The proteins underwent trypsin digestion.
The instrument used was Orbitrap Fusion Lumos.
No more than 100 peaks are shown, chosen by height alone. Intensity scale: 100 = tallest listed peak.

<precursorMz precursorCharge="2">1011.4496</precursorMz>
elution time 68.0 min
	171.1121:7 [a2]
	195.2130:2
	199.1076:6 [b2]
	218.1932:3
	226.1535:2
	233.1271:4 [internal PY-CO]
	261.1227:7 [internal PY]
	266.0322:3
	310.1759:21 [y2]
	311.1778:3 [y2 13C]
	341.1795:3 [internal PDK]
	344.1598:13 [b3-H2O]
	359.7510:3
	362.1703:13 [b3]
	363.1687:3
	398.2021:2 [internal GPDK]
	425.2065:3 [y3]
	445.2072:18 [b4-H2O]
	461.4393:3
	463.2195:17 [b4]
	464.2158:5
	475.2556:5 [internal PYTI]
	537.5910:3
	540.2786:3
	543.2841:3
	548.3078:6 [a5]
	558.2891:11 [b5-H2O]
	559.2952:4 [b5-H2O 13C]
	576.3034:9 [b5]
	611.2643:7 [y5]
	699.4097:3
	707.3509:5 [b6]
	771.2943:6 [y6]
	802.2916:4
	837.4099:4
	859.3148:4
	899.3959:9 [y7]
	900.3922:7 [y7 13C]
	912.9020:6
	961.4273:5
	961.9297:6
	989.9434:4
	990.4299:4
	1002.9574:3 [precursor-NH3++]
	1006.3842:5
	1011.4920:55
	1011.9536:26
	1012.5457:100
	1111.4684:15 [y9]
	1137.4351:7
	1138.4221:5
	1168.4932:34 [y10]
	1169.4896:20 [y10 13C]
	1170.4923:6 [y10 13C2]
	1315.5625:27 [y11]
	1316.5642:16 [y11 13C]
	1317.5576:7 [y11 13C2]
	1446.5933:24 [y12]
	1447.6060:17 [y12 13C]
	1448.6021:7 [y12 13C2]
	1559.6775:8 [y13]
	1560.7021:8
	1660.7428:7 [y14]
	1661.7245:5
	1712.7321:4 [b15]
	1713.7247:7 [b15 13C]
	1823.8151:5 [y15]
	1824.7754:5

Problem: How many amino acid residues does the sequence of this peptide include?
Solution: It has 17 residues.

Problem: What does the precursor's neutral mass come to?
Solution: That works out to 2020.885 Da: (m/z − 1.00728) × 2.

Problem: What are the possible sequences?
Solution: TPYTIMFGPDKC[+57.0215]GEDYK
Confidence: near certain

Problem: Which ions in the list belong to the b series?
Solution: b2, b3, b4, b5, b6 and b15.